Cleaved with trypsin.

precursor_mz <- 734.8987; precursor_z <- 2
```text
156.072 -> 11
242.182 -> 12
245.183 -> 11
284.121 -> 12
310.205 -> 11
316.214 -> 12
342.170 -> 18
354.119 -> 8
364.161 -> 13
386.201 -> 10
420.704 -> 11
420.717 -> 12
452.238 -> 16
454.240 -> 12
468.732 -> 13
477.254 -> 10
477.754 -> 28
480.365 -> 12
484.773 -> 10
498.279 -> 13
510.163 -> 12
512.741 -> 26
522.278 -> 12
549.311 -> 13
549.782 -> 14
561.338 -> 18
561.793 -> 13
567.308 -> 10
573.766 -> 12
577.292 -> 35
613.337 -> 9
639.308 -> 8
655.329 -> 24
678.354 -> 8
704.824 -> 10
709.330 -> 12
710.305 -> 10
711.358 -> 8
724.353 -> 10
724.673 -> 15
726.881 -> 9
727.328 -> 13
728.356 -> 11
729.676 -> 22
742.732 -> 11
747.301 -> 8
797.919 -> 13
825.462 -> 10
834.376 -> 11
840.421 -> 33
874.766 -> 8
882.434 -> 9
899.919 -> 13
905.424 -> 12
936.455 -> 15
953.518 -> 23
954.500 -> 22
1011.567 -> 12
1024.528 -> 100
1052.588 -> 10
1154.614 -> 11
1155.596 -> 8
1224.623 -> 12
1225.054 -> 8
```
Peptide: AVDNVNNIIAEAII
Probability correct: 75%
Precursor neutral mass: 1467.783 Da
Explained peaks: b_10 at 1024.53, b_8 at 840.42, b_9 at 953.52, b_7 at 727.33, b_12 at 1224.62, b_7-H2O at 709.33, y_2 at 245.18, y_10-NH3 at 1052.59, b_7-NH3 at 710.31